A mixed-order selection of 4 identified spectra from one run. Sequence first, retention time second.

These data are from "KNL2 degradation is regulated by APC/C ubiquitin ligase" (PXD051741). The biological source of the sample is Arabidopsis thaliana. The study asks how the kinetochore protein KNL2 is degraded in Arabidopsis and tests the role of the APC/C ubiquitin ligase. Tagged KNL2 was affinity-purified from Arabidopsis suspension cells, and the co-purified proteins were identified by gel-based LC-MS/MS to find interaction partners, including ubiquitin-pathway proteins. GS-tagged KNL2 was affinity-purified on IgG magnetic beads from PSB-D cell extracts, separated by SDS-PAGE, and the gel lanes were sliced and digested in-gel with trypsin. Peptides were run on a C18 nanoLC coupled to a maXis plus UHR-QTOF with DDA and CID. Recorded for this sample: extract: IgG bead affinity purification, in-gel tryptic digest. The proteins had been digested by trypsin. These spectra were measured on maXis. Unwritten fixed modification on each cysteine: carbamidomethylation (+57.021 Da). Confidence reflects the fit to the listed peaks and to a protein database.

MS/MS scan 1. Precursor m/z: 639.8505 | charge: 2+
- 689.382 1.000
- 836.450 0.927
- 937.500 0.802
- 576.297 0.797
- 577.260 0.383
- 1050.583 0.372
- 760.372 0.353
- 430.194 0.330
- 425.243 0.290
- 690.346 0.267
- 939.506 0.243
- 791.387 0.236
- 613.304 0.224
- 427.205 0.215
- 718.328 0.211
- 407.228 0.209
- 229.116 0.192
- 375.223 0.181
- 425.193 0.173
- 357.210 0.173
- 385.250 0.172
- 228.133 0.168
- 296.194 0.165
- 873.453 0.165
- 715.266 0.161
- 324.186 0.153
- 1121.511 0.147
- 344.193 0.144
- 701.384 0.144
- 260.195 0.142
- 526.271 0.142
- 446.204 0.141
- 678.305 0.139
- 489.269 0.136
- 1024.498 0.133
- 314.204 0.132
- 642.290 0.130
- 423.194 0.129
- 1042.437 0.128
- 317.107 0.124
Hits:
- EVITFISNDIK | confident, 99%
Annotated peaks: 229.116 -> b2; 260.195 -> y2; 314.204 -> a3; 317.107 -> internal SND; 324.186 -> b3-H2O; 357.210 -> y3-H2O; 375.223 -> y3; 425.243 -> b4-H2O; 430.194 -> internal ISND; 489.269 -> y4; 576.297 -> y5; 689.382 -> y6; 836.450 -> y7; 937.500 -> y8; 1050.583 -> y9
Eluted at 49.1 min

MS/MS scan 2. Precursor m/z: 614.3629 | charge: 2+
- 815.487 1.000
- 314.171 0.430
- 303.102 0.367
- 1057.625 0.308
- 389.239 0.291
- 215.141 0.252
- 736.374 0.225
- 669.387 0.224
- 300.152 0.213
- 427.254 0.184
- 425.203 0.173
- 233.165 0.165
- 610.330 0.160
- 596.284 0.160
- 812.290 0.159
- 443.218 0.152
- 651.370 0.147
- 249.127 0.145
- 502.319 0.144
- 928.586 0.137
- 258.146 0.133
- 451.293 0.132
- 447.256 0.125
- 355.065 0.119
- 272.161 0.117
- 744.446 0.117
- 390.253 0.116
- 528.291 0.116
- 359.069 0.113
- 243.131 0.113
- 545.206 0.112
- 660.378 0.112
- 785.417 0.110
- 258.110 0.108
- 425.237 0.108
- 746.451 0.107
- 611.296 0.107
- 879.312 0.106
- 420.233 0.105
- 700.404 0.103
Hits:
- VAEIAELLLEK | confident, 99%
Annotated peaks: 258.146 -> y2-H2O; 272.161 -> a3; 300.152 -> b3; 314.171 -> internal AEI; 389.239 -> y3; 427.254 -> internal IAEL; 502.319 -> y4; 744.446 -> y6; 815.487 -> y7; 928.586 -> y8; 1057.625 -> y9
Eluted at 58.0 min

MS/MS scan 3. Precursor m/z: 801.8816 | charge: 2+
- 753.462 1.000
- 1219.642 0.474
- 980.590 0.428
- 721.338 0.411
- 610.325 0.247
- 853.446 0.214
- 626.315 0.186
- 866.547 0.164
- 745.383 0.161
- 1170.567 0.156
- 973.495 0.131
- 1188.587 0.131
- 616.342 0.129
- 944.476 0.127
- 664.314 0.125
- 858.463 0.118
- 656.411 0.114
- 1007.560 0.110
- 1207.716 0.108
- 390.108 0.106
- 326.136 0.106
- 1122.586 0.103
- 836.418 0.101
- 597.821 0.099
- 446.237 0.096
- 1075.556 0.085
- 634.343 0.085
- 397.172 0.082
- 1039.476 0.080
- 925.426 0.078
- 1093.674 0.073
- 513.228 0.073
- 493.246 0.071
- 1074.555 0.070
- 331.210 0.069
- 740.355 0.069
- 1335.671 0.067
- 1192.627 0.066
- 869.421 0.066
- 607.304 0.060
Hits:
- [+42.0106]-AETANTDLEGIDGVR | confident, 99%
Annotated peaks: 326.136 -> b3-H2O; 331.210 -> y3; 397.172 -> b4-H2O; 446.237 -> y4; 616.342 -> y6; 745.383 -> y7; 858.463 -> y8; 973.495 -> y9; 1074.555 -> y10; 1075.556 -> y10 isotope; 1170.567 -> y11-H2O; 1188.587 -> y11
Eluted at 51.3 min

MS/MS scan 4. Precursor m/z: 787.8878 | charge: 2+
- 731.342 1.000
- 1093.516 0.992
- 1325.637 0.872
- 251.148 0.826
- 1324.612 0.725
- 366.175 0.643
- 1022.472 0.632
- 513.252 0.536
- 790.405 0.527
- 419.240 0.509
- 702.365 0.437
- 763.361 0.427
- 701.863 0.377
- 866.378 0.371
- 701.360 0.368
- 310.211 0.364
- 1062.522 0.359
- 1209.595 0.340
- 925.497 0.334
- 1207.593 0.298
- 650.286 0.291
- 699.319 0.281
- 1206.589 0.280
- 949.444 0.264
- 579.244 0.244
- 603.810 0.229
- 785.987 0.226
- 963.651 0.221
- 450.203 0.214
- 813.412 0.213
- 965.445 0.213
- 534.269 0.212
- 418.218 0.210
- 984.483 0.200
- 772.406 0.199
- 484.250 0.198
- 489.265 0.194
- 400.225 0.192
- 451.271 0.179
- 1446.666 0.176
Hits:
- IHDFLWLAEDGMK | confident, 99%
Annotated peaks: 251.148 -> b2; 366.175 -> b3; 450.203 -> y4; 513.252 -> b4; 579.244 -> y5; 650.286 -> y6; 731.342 -> y12++; 763.361 -> y7; 925.497 -> b7; 949.444 -> y8; 1062.522 -> y9; 1209.595 -> y10; 1324.612 -> y11
Eluted at 55.4 min